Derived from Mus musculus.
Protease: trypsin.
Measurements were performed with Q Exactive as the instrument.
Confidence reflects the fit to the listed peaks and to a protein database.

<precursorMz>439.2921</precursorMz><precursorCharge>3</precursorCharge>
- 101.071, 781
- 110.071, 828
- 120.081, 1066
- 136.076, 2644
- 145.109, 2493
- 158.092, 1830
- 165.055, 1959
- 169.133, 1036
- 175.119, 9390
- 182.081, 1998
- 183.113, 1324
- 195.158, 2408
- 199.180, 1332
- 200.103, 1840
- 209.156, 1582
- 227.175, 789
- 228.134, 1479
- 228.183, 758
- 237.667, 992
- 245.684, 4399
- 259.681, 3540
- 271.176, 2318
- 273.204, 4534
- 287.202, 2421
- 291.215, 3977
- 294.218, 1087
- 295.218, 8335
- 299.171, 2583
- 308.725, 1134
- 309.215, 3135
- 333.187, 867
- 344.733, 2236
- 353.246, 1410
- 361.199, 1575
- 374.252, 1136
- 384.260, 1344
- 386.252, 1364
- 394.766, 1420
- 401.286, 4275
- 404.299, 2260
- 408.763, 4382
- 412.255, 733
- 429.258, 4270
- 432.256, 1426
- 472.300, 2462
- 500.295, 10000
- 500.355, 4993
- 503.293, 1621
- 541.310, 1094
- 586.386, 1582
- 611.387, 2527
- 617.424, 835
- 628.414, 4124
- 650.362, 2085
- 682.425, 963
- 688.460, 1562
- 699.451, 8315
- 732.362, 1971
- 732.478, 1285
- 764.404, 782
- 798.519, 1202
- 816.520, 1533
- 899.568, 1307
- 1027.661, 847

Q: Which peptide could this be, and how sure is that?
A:
1. [iTRAQ4plex]-K[iTRAQ4plex]TVAQVLIR: confident

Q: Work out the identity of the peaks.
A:
y1	175.119
y6	699.451
y4	500.355
b5^2+	408.763
y3	401.286
y5	628.414
b2^2+	259.681
b3^2+	309.215
int. VAQ	299.171
y5-NH3	611.387
intact tag	145.109
y2-NH3	271.176
b4^2+	344.733
y1-NH3	158.092
b1^2+	209.156
b4	688.460
b5	816.520
y3-NH3	384.260
y8	899.568
y7	798.519
y6-NH3	682.425
b3	617.424
imm Q	101.071
int. AQVL	412.255